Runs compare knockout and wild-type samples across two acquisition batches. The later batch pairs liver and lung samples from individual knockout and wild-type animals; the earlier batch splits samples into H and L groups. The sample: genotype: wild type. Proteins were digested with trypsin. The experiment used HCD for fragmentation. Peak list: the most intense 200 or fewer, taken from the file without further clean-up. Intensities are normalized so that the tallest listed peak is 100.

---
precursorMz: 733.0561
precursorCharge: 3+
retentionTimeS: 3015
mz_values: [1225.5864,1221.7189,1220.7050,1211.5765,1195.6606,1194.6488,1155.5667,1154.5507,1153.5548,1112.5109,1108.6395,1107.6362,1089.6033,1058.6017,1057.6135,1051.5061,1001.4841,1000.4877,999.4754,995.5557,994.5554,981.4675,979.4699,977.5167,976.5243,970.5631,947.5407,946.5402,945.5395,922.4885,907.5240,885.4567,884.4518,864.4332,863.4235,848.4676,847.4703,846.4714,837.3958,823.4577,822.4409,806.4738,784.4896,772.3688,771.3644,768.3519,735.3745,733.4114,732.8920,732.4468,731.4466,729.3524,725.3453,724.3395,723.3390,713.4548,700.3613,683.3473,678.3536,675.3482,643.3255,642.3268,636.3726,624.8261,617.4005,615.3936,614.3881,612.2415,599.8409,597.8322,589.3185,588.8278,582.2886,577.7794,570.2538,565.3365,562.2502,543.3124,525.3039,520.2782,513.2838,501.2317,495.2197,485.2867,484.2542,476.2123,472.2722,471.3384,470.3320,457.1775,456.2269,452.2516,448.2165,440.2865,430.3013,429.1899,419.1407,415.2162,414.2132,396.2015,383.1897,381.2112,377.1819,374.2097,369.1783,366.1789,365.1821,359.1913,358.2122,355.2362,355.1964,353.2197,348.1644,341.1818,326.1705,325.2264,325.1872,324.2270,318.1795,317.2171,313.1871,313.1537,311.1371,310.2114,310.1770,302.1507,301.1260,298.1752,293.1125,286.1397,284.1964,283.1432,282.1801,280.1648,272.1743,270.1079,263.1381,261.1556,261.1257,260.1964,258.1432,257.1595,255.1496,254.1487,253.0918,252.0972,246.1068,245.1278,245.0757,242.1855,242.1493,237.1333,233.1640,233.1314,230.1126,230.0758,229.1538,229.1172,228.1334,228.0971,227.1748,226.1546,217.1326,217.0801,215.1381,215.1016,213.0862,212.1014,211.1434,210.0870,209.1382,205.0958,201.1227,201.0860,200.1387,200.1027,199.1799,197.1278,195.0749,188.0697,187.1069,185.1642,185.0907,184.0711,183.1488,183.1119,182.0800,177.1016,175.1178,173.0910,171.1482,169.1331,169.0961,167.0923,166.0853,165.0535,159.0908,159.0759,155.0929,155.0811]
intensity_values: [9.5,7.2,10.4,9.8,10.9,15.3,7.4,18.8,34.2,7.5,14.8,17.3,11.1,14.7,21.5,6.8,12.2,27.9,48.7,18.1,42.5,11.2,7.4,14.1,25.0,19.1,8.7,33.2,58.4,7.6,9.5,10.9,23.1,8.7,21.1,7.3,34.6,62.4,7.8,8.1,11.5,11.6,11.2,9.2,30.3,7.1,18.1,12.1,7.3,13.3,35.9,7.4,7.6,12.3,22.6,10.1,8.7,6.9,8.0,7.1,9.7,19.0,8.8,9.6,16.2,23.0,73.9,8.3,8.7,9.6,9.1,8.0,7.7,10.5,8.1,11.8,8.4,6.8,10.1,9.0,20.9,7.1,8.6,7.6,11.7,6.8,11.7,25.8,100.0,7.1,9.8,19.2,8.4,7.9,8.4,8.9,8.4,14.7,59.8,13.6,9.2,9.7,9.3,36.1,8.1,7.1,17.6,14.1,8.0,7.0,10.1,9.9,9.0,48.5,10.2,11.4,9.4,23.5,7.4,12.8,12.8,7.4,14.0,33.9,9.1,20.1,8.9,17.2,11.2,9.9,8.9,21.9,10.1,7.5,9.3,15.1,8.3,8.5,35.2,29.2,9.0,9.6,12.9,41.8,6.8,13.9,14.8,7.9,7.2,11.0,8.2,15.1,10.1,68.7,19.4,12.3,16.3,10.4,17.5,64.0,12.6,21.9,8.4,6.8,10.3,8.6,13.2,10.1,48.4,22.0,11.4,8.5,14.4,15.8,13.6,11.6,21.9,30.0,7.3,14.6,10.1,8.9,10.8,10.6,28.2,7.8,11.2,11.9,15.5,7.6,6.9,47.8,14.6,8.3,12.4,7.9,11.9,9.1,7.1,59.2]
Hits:
* LYHVEELDPGVVDNFPLLK (prob. 0.99)
Mods: none; Elemental formula: C103H157N23O30; Theoretical neutral mass: 2196.1467 Da; Error: -0.1 ppm; Explained intensity: 31%; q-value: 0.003
Peak annotations:
* 242.1855 = y2-H2O
* 254.1487 = int(PGV)
* 255.1496 = int(PGV) M+1
* 260.1964 = y2
* 270.1079 = int(DPG)
* 324.2270 = int(PLL)
* 326.1705 = int(LDP)
* 348.1644 = int(HVE-H2O)
* 353.2197 = int(PGVV)
* 358.2122 = int(FPL)
* 366.1789 = int(HVE)
* 369.1783 = int(DPGV)
* 377.1819 = b6-H2O 2+
* 383.1897 = int(LDPG)
* 396.2015 = b3-H2O
* 414.2132 = b3
* 415.2162 = b3 M+1
* 470.3320 = y4
* 471.3384 = y4 M+1
* 476.2123 = int(VDNF)
* 485.2867 = a4
* 495.2197 = int(HVEE)
* 513.2838 = b4
* 582.2886 = int(PGVVDN)
* 599.8409 = y11 2+
* 617.4005 = y5
* 642.3268 = b5
* 643.3255 = b5 M+1
* 731.4466 = y6
* 732.4468 = y6 M+1
* 771.3644 = b6
* 772.3688 = b6 M+1
* 846.4714 = y7
* 847.4703 = y7 M+1
* 848.4676 = y7 M+2
* 884.4518 = b7
* 885.4567 = b7 M+1
* 945.5395 = y8
* 946.5402 = y8 M+1
* 947.5407 = y8 M+2
* 981.4675 = b8-H2O
* 999.4754 = b8
* 1000.4877 = b8 M+1
* 1001.4841 = b8 M+2
* 1153.5548 = b10
* 1154.5507 = b10 M+1